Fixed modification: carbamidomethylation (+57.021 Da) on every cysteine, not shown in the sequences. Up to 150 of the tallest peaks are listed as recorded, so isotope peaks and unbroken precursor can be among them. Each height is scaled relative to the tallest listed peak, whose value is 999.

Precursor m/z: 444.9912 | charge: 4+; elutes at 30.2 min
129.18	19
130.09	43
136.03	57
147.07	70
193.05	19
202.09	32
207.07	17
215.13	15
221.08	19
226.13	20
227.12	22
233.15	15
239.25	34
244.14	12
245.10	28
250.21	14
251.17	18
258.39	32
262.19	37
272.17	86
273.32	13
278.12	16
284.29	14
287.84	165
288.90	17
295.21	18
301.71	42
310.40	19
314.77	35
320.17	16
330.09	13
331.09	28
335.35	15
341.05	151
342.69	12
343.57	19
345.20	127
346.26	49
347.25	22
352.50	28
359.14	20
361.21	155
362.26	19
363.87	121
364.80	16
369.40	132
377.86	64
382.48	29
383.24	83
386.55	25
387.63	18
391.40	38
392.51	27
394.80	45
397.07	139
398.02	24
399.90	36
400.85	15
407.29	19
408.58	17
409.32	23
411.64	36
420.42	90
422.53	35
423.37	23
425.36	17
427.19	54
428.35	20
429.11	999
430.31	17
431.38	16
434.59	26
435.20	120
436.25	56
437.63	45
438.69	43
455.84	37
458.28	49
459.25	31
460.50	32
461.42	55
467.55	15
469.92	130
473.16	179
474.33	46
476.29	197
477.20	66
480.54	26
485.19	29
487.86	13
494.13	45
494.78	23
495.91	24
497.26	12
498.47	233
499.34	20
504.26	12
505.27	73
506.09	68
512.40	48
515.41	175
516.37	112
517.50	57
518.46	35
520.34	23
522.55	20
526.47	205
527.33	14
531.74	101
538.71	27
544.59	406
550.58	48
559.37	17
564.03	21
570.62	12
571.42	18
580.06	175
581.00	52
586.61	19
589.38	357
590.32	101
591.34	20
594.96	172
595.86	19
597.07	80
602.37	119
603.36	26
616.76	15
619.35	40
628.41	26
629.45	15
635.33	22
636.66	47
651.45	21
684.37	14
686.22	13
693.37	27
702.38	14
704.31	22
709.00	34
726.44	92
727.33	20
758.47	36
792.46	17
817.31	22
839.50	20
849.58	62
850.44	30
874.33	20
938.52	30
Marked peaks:
147.07 y1+ +K
262.19 y2+ +D
361.21 y3+ +V
476.29 y4+ +D
589.38 y5+ +L
726.44 y6+ +H
363.87 y6++
580.06 y10++
505.27 b4+
619.35 b5+ +N
526.47 b9++
594.96 b10++ +H
397.07 b10+++
473.16 b12+++ +LD
544.59 b14+++ +VD
602.37 b5-NH3+
420.42 b7++ or y7++
469.92 y8++ or b8++
498.47 y9++ or y13+++
136.03 Y immonium
362.26 y3+ M+1
477.20 y4+ M+1
590.32 y5+ M+1
603.36 b5-NH3+ M+1
727.33 y6+ M+1
Assignment: RKGYNYGVIHLDVDK
Chance of being right: 0.99
PTMs: none; Formula: C80H125N23O23; Theoretical neutral mass: 1775.9319 Da; Precursor error: +2.1 ppm; Explained intensity: 38%; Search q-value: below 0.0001; Observed mass: 1775.936 Da; Order taken from the database: R1-Y4, Y6-I9

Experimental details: The sample was taken from Cutibacterium granulosum DSM 20700. Protease for the digest: trypsin. MS instrument: Orbitrap Fusion Lumos | fragmentation: CID. Expect fragment mass errors of up to 0.5 m/z.